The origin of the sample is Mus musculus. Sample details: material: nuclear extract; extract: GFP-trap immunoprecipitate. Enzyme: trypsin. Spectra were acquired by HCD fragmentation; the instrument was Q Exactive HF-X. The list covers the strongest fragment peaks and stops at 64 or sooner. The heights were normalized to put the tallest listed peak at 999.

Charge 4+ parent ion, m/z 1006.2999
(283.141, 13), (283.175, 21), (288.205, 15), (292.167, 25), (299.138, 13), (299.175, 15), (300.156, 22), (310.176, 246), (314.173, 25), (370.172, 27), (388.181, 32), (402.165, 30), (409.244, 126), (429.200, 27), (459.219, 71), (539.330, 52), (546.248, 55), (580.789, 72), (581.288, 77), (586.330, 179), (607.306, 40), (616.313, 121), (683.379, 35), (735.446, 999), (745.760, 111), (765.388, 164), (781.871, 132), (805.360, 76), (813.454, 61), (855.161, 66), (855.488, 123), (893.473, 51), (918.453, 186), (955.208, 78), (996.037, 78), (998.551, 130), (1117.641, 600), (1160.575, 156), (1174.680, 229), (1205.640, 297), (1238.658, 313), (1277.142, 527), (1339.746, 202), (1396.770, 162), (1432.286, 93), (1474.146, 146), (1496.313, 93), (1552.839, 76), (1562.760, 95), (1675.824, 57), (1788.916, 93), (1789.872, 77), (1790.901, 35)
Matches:
1) KDGSASGTTLLEALDCILPPTRPTDKPLRLPLQDVYK, 90%
Mods: none | Calculated mass: 4021.1558 Da | Precursor mass error: +3.6 ppm | Protein match: Elongation factor 1-alpha 1 (Eef1a1, P10126) | Position in protein: 219-255 | Order not fixed by the main ion series: K1-S4, G7-T9, P19-D25, K26-D34, Y36-K37
Annotated peaks: 735.45 (y12++) | 1117.64 (y19++) | 1277.14 (b25++) | 310.18 (y2+) | 1339.75 (y23++) | 918.45 (b10+) | 1160.58 (b12+) | 781.87 (b16++) | 409.24 (y3+) | 855.49 (y22+++ 13C) | 616.31 (b13++) | 1562.76 (b16+) | 1496.31 (y26++) | 1788.92 (b18+) | 581.29 (b12++ 13C) | 805.36 (b9+) | 1552.84 (y27++) | 580.79 (b12++) | 459.22 (b5+) | 855.16 (y22+++) | 1675.82 (b17+) | 546.25 (b6+) | 607.31 (b13-H2O++) | 388.18 (b4+) | 429.20 (int. EALD) | 370.17 (b4-H2O+) | 314.17 (int. LEA) | 292.17 (y2-H2O+) | 300.16 (int. ALD) | 283.14 (b3-H2O+)